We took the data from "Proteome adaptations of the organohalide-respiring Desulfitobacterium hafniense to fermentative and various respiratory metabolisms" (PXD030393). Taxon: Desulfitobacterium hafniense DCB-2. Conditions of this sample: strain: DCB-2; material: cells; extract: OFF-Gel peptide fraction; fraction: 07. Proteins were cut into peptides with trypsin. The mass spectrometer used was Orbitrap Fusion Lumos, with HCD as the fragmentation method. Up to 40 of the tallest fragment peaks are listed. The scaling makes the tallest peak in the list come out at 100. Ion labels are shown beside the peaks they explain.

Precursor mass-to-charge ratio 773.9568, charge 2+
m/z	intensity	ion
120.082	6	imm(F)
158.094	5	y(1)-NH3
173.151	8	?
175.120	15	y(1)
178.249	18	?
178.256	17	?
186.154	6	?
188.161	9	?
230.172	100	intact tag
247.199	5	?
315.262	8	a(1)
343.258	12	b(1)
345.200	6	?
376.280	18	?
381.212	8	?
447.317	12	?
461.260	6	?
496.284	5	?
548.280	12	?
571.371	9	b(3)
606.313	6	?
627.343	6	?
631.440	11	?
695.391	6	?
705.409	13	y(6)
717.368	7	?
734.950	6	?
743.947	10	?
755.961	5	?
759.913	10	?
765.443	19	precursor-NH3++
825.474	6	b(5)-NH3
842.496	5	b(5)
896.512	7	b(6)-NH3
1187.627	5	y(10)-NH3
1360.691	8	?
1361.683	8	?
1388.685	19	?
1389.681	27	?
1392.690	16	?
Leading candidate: (+229.16)-LLDRDALQAFR
Est. probability: 0.90
Modified residues: a TMT 6/10/11-plex tag on the N-terminus; Error: +10.4 ppm; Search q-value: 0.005; Source protein: Pyruvate:ferredoxin oxidoreductase (Dhaf_0054, B8FY18); Position in protein: 193-203